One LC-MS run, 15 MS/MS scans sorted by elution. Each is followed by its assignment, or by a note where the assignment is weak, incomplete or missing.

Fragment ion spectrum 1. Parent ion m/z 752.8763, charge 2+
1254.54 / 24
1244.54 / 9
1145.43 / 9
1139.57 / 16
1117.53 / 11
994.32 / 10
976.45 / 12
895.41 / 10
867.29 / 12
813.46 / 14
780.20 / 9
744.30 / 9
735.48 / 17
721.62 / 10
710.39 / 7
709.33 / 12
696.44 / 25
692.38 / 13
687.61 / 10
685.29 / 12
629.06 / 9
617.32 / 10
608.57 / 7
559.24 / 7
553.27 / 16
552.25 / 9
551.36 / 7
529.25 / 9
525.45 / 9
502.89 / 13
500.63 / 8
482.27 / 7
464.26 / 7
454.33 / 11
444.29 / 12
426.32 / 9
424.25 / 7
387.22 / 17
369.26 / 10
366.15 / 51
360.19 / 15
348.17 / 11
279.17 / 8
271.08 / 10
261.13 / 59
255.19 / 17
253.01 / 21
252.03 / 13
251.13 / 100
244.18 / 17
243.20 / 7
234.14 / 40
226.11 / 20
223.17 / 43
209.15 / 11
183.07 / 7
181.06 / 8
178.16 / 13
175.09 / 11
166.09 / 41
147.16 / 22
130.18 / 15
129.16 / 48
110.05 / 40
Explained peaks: {"y1 +K": 147.16, "y2 +N": 261.13, "y3 +V": 360.19, "y6 +DE(-h2o)V": 685.29, "y7 +K": 813.46, "y8 +Y": 976.45, "y9 +Y": 1139.57, "y10 +D": 1254.54, "y11++ +H": 696.44, "b2 +LH": 251.13, "b3 +D": 366.15, "b4 +Y": 529.25, "b5 +Y": 692.38, "b9": 1145.43, "b10 +V": 1244.54, "y1-H2O": 129.16, "y2-H2O": 243.20, "y2-NH3": 244.18, "y5-H2O": 552.25, "y5-NH3": 553.27, "b3-H2O": 348.17, "a2": 223.17, "a9": 1117.53, "immonium H": 110.05}
ID: LHDYYKDE(-h2o)VVNK, probability 0.45; alternatively LHDYYKD(-h2o)EVVNK, probability 0.40; alternatively another sequence or form, probability 0.15
Neutral mass: 1503.738 Da

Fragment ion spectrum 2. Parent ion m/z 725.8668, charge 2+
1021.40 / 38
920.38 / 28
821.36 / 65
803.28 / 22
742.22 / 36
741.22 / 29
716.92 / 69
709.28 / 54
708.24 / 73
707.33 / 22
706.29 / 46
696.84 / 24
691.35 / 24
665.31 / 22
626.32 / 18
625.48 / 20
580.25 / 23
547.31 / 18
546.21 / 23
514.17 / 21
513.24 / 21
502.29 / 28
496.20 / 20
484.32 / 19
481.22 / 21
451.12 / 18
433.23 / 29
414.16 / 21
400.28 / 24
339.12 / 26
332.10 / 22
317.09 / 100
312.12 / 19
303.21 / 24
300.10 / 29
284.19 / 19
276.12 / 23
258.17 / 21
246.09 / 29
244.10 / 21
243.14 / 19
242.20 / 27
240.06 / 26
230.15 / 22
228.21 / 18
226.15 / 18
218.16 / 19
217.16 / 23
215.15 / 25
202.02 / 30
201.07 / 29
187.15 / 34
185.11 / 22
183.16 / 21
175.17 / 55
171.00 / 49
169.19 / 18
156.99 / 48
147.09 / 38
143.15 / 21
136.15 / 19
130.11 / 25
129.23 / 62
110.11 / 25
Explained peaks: {"y1 +K": 147.09, "y3 +GK": 332.10, "y4 +T": 433.23, "y5 +L": 546.21, "y6 +C(cam)": 706.29, "y7 +N(deam)": 821.36, "y8 +V": 920.38, "y9 +T": 1021.40, "y11++ +DL": 625.48, "b2 +SN": 202.02, "b3 +D": 317.09, "y2-NH3": 258.17, "b3-NH3": 300.10, "b5-H2O": 513.24, "b5-NH3": 514.17, "precursor-H2O++": 716.92, "y6 iso1": 707.33}
ID: SNDLTVN(deam)C(cam)LTGKK, probability 0.98
Theoretical neutral mass: 1449.7133 Da
Neutral mass: 1449.719 Da
Stretches of unproven order: S1-N2, G11-K12

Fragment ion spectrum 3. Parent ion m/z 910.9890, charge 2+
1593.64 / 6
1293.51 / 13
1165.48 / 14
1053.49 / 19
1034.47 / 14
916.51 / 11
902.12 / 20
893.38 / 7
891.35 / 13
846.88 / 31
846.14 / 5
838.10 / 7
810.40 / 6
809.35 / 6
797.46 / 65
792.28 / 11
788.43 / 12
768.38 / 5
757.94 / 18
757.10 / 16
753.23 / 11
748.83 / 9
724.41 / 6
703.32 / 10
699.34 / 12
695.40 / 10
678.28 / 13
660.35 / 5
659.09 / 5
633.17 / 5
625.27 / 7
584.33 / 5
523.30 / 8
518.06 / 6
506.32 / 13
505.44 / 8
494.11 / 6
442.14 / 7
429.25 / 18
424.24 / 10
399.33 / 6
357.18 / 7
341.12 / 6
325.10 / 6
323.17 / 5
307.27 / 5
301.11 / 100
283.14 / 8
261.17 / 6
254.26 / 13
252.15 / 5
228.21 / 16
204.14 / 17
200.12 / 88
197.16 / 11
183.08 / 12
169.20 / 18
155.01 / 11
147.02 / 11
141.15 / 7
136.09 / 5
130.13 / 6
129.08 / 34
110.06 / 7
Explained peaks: {"y1 +K": 147.02, "y2 +G": 204.14, "y3 +P": 301.11, "y4 +K": 429.25, "y6 +E(me)M": 703.32, "y8 +NV": 916.51, "y9 +H": 1053.49, "y13++": 699.34, "y14++ +V": 748.83, "y15++ +P": 797.46, "b2 +NI": 228.21, "b3 +P": 325.10, "b4 +V": 424.24, "b8": 768.38, "b15++": 809.35, "y1-H2O": 129.08, "y3-H2O": 283.14, "y15-H2O++": 788.43, "b3-H2O": 307.27, "a2": 200.12, "precursor-H2O++": 902.12, "immonium H": 110.06}
ID: NIPVGSTVHNVE(me)MKPGK, probability 0.85; alternatively another sequence or form, probability 0.15
Theoretical neutral mass: 1819.9615 Da
Neutral mass: 1819.963 Da
Stretches of unproven order: N1-I2, G5-V8, N10-V11, E12-M13

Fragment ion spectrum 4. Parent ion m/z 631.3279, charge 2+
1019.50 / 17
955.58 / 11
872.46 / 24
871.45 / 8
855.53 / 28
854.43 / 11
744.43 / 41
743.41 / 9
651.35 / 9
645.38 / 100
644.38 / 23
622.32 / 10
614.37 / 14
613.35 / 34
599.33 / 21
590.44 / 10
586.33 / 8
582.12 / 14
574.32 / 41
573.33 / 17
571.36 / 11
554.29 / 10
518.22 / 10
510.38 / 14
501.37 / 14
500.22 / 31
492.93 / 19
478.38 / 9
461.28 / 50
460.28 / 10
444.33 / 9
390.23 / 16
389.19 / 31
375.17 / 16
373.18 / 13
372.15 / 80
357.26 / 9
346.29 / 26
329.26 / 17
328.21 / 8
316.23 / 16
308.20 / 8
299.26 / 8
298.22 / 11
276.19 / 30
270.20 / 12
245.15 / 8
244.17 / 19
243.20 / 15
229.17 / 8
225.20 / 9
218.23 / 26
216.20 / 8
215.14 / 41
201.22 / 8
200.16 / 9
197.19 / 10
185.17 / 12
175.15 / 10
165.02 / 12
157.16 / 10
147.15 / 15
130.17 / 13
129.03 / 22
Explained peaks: {"y1 +K": 147.15, "y2 +A": 218.23, "y3 +Q": 346.29, "y4 +N(deam)": 461.28, "y5 +L": 574.32, "y6 +A": 645.38, "y7 +V": 744.43, "y8 +Q": 872.46, "y9 +M(ox)": 1019.50, "y9++": 510.38, "b2 +EI": 243.20, "b3 +M(ox)": 390.23, "b4 +Q": 518.22, "y1-H2O": 129.03, "y2-H2O": 200.16, "y3-H2O": 328.21, "y8-NH3": 855.53, "b2-H2O": 225.20, "b3-H2O": 372.15, "b4-H2O": 500.22, "b5-H2O": 599.33, "a2": 215.14, "precursor-H2O++": 622.32, "b3-H2O iso1": 373.18, "b4-H2O iso1": 501.37}
ID: EIM(ox)QVALN(deam)QAK, probability 0.98
Theoretical neutral mass: 1260.6384 Da
Neutral mass: 1260.641 Da
Stretches of unproven order: E1-I2

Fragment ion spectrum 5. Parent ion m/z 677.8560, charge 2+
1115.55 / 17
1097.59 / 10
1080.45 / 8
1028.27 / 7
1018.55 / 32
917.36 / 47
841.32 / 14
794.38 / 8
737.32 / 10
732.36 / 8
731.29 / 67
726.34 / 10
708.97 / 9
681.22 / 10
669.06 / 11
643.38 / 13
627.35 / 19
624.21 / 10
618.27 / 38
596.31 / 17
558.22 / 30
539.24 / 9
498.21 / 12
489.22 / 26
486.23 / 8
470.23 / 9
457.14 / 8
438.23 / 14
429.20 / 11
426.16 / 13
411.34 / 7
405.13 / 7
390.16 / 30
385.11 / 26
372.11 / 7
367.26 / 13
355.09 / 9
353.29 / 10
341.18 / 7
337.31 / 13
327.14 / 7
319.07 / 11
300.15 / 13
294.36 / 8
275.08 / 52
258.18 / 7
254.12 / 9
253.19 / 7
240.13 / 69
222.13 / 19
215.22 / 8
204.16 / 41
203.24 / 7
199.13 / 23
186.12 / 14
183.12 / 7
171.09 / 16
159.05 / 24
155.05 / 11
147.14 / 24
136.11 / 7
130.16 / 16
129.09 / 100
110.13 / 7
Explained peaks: none made
ID: no peptide assigned
Neutral mass: 1353.697 Da

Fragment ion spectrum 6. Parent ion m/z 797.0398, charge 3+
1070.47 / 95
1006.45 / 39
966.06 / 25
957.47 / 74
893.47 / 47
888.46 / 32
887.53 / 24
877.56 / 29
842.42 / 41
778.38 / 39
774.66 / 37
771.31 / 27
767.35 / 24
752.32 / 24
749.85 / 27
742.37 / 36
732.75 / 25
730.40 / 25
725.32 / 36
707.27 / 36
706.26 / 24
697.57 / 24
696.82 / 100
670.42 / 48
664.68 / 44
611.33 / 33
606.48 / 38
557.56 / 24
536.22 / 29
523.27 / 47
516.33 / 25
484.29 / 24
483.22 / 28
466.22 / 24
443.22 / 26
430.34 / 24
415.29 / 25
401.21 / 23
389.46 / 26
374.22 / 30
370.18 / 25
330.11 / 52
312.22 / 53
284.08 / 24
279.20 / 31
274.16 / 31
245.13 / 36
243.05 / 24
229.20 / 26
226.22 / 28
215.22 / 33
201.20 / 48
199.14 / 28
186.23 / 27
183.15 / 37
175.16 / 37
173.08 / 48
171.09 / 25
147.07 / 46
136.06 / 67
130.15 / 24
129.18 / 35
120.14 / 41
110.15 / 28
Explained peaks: {"y1 +K": 147.07, "y3 +W(diox)T": 466.22, "y4 +G": 523.27, "y5 +M(ox)": 670.42, "y6 +T": 771.31, "y7 +A": 842.42, "y8 +D": 957.47, "y9 +L": 1070.47, "y15++": 888.46, "b2 +LS": 201.20, "b3 +E": 330.11, "b4 +L": 443.22, "b7 +GNQ": 742.37, "b14++": 774.66, "y1-H2O": 129.18, "b2-H2O": 183.15, "b3-H2O": 312.22, "b8-H2O": 887.53, "a2": 173.08, "a4": 415.29, "a8": 877.56, "immonium Y": 136.06}
ID: LSELGNQYSNNVLDATM(ox)GW(diox)TK, probability 0.85; alternatively another sequence or form, probability 0.15
Theoretical neutral mass: 2388.0904 Da
Neutral mass: 2388.098 Da
Stretches of unproven order: L1-S2, G5-N6, Y8-V12, W19-T20

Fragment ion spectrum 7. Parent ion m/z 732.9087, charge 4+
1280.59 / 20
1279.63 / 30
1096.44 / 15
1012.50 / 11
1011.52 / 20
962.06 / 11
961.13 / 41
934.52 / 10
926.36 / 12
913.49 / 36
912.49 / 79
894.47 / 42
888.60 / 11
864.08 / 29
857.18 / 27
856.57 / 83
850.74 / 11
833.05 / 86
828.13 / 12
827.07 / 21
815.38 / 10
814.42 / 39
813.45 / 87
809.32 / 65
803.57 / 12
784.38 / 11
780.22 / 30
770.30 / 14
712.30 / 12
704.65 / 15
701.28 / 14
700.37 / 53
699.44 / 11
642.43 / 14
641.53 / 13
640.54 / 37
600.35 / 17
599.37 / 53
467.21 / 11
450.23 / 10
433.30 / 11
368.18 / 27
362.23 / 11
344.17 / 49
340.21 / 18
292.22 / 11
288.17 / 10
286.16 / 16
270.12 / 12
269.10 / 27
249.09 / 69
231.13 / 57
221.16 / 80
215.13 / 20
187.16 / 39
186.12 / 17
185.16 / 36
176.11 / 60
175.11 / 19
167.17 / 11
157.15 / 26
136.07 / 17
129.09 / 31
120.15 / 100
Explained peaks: {"y1 +R": 175.11, "y2 +L": 288.17, "y5 +PTI": 599.37, "y6 +T": 700.37, "y7 +L": 813.45, "y8 +V": 912.49, "y9 +V": 1011.52, "y12 +PGN": 1279.63, "y15++ +VYK(cam)": 864.08, "y17++ +HG": 961.13, "y19+++ +NV": 712.30, "y20++ +G": 1096.44, "y21+++ +F": 780.22, "y22+++ +S": 809.32, "y23+++ +A": 833.05, "y24+++ +A": 856.57, "b2 +FT": 249.09, "b3 +I": 362.23, "b4 +A": 433.30, "b3-H2O": 344.17, "b13-H2O++": 642.43, "a2": 221.16, "immonium F": 120.15, "immonium Y": 136.07, "y5 iso1": 600.35, "y6 iso1": 701.28, "y8 iso1": 913.49, "y9 iso1": 1012.50, "y12 iso1": 1280.59}
ID: FTIAASFGNVHGVYK(cam)PGNVVLTPTILR, probability 0.55; alternatively FTIAASFGNVH(cam)GVYKPGNVVLTPTILR, probability 0.20; alternatively another sequence or form, probability 0.25
Neutral mass: 2927.606 Da

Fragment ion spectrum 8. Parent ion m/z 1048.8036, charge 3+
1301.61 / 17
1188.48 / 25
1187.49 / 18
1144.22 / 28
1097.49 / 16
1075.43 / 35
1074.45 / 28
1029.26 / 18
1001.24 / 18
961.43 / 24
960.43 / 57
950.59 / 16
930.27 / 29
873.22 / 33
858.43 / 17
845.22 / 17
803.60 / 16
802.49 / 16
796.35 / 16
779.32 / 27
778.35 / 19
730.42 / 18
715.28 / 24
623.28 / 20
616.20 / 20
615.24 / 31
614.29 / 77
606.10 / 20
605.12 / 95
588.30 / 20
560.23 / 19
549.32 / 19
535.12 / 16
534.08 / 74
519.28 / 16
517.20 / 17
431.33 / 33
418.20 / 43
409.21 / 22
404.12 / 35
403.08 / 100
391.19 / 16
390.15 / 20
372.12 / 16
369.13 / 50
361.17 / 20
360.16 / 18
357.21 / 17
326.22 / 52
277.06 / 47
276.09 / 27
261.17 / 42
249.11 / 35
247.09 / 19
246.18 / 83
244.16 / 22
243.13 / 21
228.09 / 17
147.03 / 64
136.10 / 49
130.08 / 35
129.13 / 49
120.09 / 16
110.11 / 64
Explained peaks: {"y1 +K": 147.03, "y2 +V": 246.18, "y3 +D": 361.17, "y4 +G": 418.20, "y5 +V": 517.20, "y6 +P": 614.29, "y7 +T": 715.28, "y8 +S": 802.49, "y10 +GT": 960.43, "y11 +H": 1097.49, "y11++": 549.32, "y18++": 950.59, "b3 +C(cam)MQ(-nh3)": 403.08, "b4 +M": 534.08, "b5 +A": 605.12, "b7 +MH": 873.22, "b8 +G": 930.27, "b9 +V": 1029.26, "b10 +D": 1144.22, "b11++ +T": 623.28, "y1-H2O": 129.13, "y2-H2O": 228.09, "b15-H2O++": 858.43, "a7 or y16++": 845.22, "y19++ or a9": 1001.24, "immonium H": 110.11, "immonium Y": 136.10, "b3 iso1": 404.12, "b4 iso1": 535.12, "b5 iso1": 606.10, "y6 iso1": 615.24, "y10 iso1": 961.43}
ID: C(cam)MQ(-nh3)MAMHGVDTPIDYLNSHGTSTPVGDVK, probability 0.75; alternatively another sequence or form, probability 0.25
Neutral mass: 3143.389 Da

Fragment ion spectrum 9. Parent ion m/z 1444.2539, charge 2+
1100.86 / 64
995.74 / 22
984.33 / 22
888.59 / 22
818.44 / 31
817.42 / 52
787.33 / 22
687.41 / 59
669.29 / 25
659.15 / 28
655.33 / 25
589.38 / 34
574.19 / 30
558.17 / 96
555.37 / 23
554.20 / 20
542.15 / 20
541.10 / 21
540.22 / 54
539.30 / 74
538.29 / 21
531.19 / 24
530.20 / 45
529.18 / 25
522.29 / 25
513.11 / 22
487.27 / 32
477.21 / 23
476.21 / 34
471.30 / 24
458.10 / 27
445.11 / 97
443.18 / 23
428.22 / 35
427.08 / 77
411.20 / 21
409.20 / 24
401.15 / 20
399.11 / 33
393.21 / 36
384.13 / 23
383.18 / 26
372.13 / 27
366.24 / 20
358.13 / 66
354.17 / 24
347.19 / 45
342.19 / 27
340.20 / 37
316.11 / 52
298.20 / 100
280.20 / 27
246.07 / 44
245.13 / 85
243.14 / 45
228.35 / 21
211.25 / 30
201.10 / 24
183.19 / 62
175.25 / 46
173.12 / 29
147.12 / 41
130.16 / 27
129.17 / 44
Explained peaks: {"y1 +K": 147.12, "y3 +TV": 347.19, "y4 +E": 476.21, "y5 +I": 589.38, "y7 +PM": 817.42, "y8 +A": 888.59, "y17++": 995.74, "y19++ +PL": 1100.86, "b2 +EA": 201.10, "b3 +D": 316.11, "b4 +E": 445.11, "b5 +L": 558.17, "b9": 984.33, "b4-H2O": 427.08, "b6-H2O": 669.29, "a2": 173.12, "a5": 530.20, "y7 iso1": 818.44}
ID: EADELEPLSIQPIYRPFAPMIETVK at M+1, probability 0.99
Theoretical neutral mass: 2885.4885 Da
Neutral mass: 2886.493 Da (M+1 peak)
Stretches of unproven order: E1-A2, P7-L8, I10-F17, P19-M20, T23-V24

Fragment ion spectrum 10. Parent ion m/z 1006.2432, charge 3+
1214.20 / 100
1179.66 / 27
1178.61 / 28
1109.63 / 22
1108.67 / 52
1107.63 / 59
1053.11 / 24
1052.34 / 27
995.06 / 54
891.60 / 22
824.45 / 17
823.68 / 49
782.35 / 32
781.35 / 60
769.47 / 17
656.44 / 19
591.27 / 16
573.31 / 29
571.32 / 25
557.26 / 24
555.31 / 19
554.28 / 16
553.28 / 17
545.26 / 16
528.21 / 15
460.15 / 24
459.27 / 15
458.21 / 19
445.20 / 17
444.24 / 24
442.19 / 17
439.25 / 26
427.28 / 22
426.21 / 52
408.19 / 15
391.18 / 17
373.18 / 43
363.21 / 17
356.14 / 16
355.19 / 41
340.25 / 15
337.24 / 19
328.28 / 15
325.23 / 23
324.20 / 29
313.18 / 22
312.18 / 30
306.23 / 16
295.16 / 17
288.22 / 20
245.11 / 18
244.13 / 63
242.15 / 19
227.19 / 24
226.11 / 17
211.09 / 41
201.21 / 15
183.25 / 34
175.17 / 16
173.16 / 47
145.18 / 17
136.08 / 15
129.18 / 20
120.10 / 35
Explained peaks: {"y1 +R": 175.17, "y3 +PT": 373.18, "y4 +A": 444.24, "y5 +L": 557.26, "y6 +V": 656.44, "y7 +L": 769.47, "y10 +PQI": 1107.63, "y11 +A": 1178.61, "y15++": 823.68, "y18++ +N(deam)LD": 995.06, "y19++ +N": 1052.34, "y22++ +PLL": 1214.20, "b2 +TA": 173.16, "b3 +A": 244.13, "b4 +F": 391.18, "b6 +SL": 591.27, "y3-H2O": 355.19, "y4-H2O": 426.21, "b3-H2O": 226.11, "b5-H2O": 460.15, "b6-H2O": 573.31, "a4": 363.21, "immonium F": 120.10}
ID: TAAFSLPLLNN(deam)LDPELKAPQILVLAPTR, probability 0.60; alternatively TAAFSLPLLN(deam)NLDPELKAPQILVLAPTR, probability 0.30
Neutral mass: 3015.708 Da

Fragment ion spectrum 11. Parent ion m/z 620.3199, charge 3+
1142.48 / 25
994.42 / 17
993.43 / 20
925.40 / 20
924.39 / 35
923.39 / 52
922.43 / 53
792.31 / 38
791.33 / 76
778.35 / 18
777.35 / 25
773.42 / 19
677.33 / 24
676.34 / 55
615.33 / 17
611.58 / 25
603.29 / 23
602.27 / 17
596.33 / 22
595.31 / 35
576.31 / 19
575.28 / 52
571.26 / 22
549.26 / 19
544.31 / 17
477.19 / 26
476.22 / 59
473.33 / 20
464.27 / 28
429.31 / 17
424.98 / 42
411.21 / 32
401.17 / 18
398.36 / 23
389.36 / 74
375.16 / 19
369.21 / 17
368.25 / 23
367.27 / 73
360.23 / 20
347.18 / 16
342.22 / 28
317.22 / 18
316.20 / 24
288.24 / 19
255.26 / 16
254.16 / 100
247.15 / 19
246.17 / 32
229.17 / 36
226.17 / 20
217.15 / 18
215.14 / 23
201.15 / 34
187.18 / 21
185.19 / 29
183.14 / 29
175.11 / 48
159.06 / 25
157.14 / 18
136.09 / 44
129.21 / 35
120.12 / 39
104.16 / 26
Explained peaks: {"y1 +R": 175.11, "y2 +A": 246.17, "y3 +E": 375.16, "y4 +T": 476.22, "y5 +V": 575.28, "y5++": 288.24, "y6 +T": 676.34, "y7 +D": 791.33, "y8 +M": 922.43, "y9 +A": 993.43, "b2 +(+26)-LN": 254.16, "b3 +I": 367.27, "b4 +P": 464.27, "b5 +M": 595.31, "b7++ +LS": 398.36, "y1-H2O": 157.14, "y2-NH3": 229.17, "y7-H2O": 773.42, "b7-H2O": 777.35, "b8-H2O++": 424.98, "a2": 226.17, "immonium M": 104.16, "b3 iso1": 368.25, "y4 iso1": 477.19, "y6 iso1": 677.33, "y7 iso1": 792.31, "y9 iso1": 994.42}
ID: (+26)-LNIPMLSAAMDTVTEAR, probability 0.85; alternatively another sequence or form, probability 0.15
Theoretical neutral mass: 1857.9329 Da
Neutral mass: 1857.938 Da
Stretches of unproven order: L1-N2, L6-S7

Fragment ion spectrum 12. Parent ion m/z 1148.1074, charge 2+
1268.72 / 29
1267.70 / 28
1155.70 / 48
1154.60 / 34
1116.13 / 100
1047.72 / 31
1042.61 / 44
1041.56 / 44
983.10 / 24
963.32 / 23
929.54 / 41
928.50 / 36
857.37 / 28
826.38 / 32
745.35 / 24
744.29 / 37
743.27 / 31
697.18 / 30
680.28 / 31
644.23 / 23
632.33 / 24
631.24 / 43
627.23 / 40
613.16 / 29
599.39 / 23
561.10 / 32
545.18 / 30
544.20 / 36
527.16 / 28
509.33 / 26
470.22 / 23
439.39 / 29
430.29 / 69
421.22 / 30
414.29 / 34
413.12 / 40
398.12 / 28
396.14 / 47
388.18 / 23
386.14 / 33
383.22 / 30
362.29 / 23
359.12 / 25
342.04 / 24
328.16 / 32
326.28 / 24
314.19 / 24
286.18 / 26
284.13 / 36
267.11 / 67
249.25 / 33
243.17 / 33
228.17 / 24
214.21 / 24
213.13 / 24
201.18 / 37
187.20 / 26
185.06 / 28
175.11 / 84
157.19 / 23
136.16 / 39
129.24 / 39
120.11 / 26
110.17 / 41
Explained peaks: {"y1 +R": 175.11, "y4 +PSA": 430.29, "y5 +N": 544.20, "y6 +S": 631.24, "y7 +L": 744.29, "y8 +L": 857.37, "y9 +A": 928.50, "y10 +L": 1041.56, "y11 +L": 1154.60, "y12 +L": 1267.70, "b2 +HE": 267.11, "b4 +FM(ox)": 561.10, "y1-H2O": 157.19, "y2-H2O": 228.17, "y5-NH3": 527.16, "y6-H2O": 613.16, "b3-H2O": 396.14, "b5-H2O": 644.23, "b6-H2O": 743.27, "a3": 386.14, "immonium F": 120.11, "y6 iso1": 632.33}
ID: HEFM(ox)TVEHLLLALLSNPSAR at M+1, probability 0.99
Theoretical neutral mass: 2293.1889 Da
Neutral mass: 2294.200 Da (M+1 peak)
Stretches of unproven order: H1-E2, F3-M4, T5-H8, P17-A19

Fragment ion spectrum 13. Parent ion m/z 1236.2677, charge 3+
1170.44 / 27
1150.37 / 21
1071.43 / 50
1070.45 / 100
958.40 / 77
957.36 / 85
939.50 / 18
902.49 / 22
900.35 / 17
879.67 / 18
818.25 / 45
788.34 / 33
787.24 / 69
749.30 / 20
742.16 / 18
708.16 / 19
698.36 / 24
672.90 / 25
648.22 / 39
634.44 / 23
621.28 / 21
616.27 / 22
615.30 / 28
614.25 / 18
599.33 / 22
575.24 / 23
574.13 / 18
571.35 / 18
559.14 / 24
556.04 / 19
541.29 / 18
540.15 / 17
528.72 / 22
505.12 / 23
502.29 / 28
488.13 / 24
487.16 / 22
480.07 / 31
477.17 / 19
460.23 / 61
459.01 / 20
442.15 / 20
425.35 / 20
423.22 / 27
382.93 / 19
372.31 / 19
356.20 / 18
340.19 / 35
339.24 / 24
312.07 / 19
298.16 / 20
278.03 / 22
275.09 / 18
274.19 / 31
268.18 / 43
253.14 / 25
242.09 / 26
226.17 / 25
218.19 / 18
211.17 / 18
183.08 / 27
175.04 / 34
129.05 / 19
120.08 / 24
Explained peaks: {"y1 +R": 175.04, "y2 +V": 274.19, "y4 +GE": 460.23, "y5 +N": 574.13, "y7 +NV": 787.24, "y8 +L": 900.35, "y9 +G": 957.36, "y10 +I": 1070.45, "b5": 505.12, "y4-H2O": 442.15, "b5-H2O": 487.16, "immonium F": 120.08, "y7 iso1": 788.34, "y10 iso1": 1071.43}
ID: GFDNAC(cam)PISGFIPVAAFC(cam)GDPQNTVIGLNVNGEVR at M+1, probability 0.85; alternatively another sequence or form, probability 0.15
Theoretical neutral mass: 3704.7716 Da
Neutral mass: 3705.781 Da (M+1 peak)
Stretches of unproven order: G1-A5, C6-V25, N29-V30, G32-E33

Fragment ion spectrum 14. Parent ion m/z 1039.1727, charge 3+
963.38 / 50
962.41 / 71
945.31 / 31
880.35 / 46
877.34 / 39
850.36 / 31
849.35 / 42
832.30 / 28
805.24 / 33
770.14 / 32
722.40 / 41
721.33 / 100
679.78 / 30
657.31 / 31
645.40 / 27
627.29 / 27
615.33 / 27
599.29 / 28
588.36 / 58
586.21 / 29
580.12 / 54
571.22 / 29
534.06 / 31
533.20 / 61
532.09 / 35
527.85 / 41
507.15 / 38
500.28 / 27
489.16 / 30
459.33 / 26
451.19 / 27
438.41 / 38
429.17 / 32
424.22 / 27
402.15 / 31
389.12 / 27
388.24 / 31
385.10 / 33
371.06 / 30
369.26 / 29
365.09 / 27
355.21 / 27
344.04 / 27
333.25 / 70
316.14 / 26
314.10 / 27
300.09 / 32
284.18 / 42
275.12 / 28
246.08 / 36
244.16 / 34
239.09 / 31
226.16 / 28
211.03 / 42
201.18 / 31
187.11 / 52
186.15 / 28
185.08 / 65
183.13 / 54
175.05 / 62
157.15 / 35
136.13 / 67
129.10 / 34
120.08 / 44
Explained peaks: {"y1 +R": 175.05, "y2 +A": 246.08, "y3 +S": 333.25, "y5 +SI": 533.20, "y7 +GM": 721.33, "y8 +Q": 849.35, "y9 +L": 962.41, "b3 +GEI": 300.09, "b8": 880.35, "b9++ +P": 489.16, "b12++ +QAL": 645.40, "y3-NH3": 316.14, "y8-NH3": 832.30, "immonium Y": 136.13, "y7 iso1": 722.40, "y9 iso1": 963.38}
ID: GEIPAHC(cam)N(deam)PQALAEYINC(cam)ILQGMSISAR at M+1, probability 0.60; alternatively GEIPAHC(cam)NPQALAEYINC(cam)ILQGMSISAR at M+2, probability 0.30
Neutral mass: 3114.496 Da (M+1 peak)

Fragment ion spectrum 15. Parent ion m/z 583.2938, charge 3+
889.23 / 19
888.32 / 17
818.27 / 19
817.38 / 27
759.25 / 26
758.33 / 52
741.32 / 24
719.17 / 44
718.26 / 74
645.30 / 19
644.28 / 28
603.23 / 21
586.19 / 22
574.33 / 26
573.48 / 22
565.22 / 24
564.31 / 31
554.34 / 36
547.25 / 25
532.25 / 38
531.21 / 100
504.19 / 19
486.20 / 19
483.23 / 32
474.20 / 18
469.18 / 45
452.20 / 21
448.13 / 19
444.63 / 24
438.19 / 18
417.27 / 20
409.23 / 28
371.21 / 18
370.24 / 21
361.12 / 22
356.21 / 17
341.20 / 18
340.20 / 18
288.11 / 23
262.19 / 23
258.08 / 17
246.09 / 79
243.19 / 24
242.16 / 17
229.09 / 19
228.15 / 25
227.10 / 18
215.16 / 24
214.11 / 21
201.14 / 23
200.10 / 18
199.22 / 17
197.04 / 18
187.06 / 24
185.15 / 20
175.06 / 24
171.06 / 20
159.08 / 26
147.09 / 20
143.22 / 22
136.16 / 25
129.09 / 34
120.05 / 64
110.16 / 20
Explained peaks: none made
ID: no confident match
Neutral mass: 1746.860 Da

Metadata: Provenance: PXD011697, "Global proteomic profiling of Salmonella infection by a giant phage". This one is from Salmonella phage SPN3US. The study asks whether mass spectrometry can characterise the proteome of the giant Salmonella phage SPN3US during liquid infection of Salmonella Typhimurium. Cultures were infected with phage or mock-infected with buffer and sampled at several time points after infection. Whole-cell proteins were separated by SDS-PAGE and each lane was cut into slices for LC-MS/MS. Sample details: material: cells; medium: M9CA medium with glucose. The protein sample was treated with trypsin for digestion. Instrument for these spectra: Orbitrap Fusion Lumos. Expect fragment mass errors of up to 0.5 m/z.